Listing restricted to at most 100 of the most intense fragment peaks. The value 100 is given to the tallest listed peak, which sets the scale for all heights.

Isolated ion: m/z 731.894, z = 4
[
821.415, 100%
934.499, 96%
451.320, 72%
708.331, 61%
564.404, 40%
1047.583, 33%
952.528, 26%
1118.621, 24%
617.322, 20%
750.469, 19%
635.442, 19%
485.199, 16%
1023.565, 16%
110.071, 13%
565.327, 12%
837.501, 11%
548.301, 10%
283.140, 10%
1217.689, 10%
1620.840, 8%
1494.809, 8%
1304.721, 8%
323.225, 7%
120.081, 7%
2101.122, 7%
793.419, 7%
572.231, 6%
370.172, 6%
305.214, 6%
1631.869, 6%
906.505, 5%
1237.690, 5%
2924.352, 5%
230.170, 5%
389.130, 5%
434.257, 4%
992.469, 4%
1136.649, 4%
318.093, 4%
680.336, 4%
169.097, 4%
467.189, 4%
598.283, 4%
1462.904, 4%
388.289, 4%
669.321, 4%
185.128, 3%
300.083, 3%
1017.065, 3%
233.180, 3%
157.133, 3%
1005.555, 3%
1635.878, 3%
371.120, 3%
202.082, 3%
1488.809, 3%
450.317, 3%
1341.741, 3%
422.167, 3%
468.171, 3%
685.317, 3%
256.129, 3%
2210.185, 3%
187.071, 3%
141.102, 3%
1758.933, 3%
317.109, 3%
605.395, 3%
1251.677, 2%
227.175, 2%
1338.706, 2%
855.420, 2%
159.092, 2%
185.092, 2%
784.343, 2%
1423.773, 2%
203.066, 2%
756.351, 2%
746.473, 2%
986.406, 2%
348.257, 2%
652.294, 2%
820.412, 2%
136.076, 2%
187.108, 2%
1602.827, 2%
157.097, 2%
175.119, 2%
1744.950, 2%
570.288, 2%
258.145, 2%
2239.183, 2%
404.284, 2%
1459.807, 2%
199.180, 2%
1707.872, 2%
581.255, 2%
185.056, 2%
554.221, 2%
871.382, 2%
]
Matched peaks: 141.102 -> internal-PA-CO; 157.097 -> internal-SP-CO; 157.133 -> internal-LA-CO; 169.097 -> internal-PA; 185.056 -> internal-SD-H2O; 185.092 -> internal-SP; 185.128 -> internal-LA; 187.071 -> internal-AN(+0.98); 187.108 -> internal-VS; 199.180 -> internal-LI-CO; 202.082 -> internal-NS; 203.066 -> internal-SD; 227.175 -> internal-LI; 256.129 -> internal-SPA; 258.145 -> internal-AVS; 283.140 -> internal-PAN; 300.083 -> internal-N(+0.98)SD-H2O; 305.214 -> tag ion; 317.109 -> internal-NSD; 318.093 -> internal-N(+0.98)SD; 370.172 -> internal-SPAN; 389.130 -> internal-AN(+0.98)SD; 434.257 -> b1; 451.320 -> y1; 485.199 -> internal-PANSD; 548.301 -> b2; 564.404 -> y2; 598.283 -> internal-PANSDL; 635.442 -> y3; 680.336 -> a3; 708.331 -> b3; 750.469 -> y4; 793.419 -> a4; 821.415 -> b4; 837.501 -> y5; 906.505 -> a5; 934.499 -> b5; 952.528 -> y6; 1005.555 -> y7-H2O; 1023.565 -> y7; 1047.583 -> b6; 1118.621 -> b7; 1136.649 -> y8; 1217.689 -> b8; 1251.677 -> y9; 1304.721 -> b9; 1338.706 -> y10; 1602.827 -> y13-H2O; 1620.840 -> y13; 1707.872 -> y14
Rank 1: (+304.21)-ENC(+57.02)LILAVSPANSDLAN(+0.98)SDALK(+304.21)
Probability correct: 99%
Competing matches: none
Explained intensity: 77% | Bond coverage: 19 of 21 | Source protein: Dynamin-1 (Dnm1, P21575) | Organism: Rattus norvegicus | Neutral mass: 2923.547 Da | Residues whose order the peaks leave open: P10-N12

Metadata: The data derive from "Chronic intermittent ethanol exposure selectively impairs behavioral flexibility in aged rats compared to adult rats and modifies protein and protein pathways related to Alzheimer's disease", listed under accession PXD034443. The sample analysed here came from Rattus norvegicus. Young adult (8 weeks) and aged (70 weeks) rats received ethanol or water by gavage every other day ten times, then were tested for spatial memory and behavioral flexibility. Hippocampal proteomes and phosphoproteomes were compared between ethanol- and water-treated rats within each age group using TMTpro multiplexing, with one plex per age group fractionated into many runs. The digestion used trypsin. Spectra from Q Exactive HF.